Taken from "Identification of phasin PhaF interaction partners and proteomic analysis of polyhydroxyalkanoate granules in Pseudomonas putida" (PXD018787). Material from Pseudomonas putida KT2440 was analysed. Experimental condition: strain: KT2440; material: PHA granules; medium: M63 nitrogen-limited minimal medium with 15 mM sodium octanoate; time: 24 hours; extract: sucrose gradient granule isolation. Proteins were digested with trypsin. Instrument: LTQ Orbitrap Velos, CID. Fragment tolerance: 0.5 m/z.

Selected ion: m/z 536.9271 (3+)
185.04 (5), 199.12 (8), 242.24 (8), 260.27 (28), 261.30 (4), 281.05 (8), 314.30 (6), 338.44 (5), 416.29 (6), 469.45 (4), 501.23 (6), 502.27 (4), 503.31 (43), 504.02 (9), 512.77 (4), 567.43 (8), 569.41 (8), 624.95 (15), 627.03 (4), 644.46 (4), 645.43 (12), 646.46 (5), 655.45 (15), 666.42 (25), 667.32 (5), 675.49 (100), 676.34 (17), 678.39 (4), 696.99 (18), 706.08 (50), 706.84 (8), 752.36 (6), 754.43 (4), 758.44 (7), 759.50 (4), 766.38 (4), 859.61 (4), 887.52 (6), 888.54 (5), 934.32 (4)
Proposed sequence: TPTGDLSFDDKGDLK [secure, 99%]
Molecular formula: C69H109N17O27 | Calculated mass: 1607.7679 Da | Bond coverage: 9 of 14 | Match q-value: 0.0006 | Source protein: Branched-chain amino acids ABC transporter-periplasmic leucine binding subunit (livK, Q88NR4) | Measured neutral mass: 1607.759 Da | Order not fixed by the main ion series: F8-D9, D10-D13, L14-K15
Fragment assignments: 675.49 y6 or b13++, 706.08 y13++, 503.31 y14+++, 260.27 y2, 666.42 b13-H2O++, 696.99 y13-H2O++, 655.45 y12++, 504.02 y9-H2O++, 199.12 b2, 242.24 y2-H2O, 569.41 y10++, 567.43 b6-H2O, 338.44 y6++, 627.03 y11++, 469.45 y8++, 754.43 y14++, 934.32 b9, 512.77 y9++